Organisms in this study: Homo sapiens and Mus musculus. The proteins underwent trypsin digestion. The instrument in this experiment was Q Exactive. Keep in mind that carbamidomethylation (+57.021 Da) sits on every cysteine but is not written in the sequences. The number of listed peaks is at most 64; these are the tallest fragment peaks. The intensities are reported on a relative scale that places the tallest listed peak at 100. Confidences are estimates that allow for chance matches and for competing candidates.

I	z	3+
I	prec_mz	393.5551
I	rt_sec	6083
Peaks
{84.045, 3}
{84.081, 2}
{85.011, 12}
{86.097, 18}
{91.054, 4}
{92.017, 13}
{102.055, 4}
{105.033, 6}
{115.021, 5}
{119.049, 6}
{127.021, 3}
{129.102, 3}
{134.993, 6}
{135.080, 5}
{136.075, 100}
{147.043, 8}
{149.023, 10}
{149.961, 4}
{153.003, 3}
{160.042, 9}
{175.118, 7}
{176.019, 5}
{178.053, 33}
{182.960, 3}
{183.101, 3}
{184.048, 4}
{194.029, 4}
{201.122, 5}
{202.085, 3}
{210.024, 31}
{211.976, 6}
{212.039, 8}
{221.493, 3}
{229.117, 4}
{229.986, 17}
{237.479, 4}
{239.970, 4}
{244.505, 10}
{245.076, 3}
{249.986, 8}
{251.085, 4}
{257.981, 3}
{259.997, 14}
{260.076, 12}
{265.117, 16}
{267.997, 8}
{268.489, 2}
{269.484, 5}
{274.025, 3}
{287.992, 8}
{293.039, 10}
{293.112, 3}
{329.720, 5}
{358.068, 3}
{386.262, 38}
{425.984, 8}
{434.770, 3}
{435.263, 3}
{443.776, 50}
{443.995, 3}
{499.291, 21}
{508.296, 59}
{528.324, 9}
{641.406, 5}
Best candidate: YEDLLTRLR
Chance of being right: 99%
Chemical formula: C52H87N15O16
Calculated monoisotopic mass: 1177.6455 Da
Matched intensity: 52%
Cleavages seen: 5 of 8
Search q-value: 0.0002
Neutral mass: 1177.643 Da
Residues whose order the peaks leave open: L5-L8
Ions assigned:
84.045 Imm-E-H2O
86.097 Imm-L/I
102.055 Imm-E
136.075 Imm-Y
175.118 y1
201.122 internal DL-CO
229.117 internal DL
245.076 internal ED
265.117 a2
293.112 b2
329.720 y5^2+
386.262 y6^2+
434.770 y7-H2O^2+
435.263 y7-NH3^2+
443.776 y7^2+
499.291 y8-H2O^2+
508.296 y8^2+
528.324 y4-NH3
641.406 y5-NH3